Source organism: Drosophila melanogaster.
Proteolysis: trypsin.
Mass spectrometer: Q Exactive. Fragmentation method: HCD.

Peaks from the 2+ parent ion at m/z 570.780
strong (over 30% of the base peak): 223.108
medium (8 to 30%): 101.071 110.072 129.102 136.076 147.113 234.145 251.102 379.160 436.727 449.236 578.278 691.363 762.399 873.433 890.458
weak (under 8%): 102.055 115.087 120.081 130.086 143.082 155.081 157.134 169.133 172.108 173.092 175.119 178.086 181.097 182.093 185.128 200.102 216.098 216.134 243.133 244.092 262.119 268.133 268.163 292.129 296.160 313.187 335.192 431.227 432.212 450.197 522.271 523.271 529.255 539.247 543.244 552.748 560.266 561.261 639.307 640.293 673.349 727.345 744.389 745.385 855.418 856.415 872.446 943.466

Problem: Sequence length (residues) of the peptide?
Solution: It contains 10 residues.

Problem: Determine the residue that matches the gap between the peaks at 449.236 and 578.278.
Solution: The gap amounts to 129.042; the matching residue is glutamate (E) at residue mass 129.043.

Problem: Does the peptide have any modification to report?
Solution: Nope.

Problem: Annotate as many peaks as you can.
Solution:
147.113  y1
234.145  y2
335.192  y3
449.236  y4
578.278  y5
691.363  y6
762.399  y7
890.458  y8
251.102  b2
379.160  b3
450.197  b4
129.102  y1-H2O
130.086  y1-NH3
216.134  y2-H2O
431.227  y4-H2O
432.212  y4-NH3
560.266  y5-H2O
673.349  y6-H2O
744.389  y7-H2O
872.446  y8-H2O
873.433  y8-NH3
436.727  y8-H2O^2+
223.108  a2
157.134  AL-CO internal
172.108  QA-CO internal
185.128  AL internal
200.102  QA internal
216.098  NT internal
243.133  LE internal
244.092  EN internal
292.129  YQ internal
313.187  QAL internal
101.071  imm(Q)
102.055  imm(E)
136.076  imm(Y)

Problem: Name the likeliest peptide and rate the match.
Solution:
- SYQALENTSK, 99%

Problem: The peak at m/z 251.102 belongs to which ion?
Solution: Ion b2 is the peak at m/z 251.102: the first 2 residues (SY), charge 1+.

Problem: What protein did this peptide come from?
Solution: Ribosome biogenesis protein NOP53 (CG1785, Q9W3C2), residues 84 to 93.

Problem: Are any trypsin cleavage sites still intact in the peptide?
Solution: None present.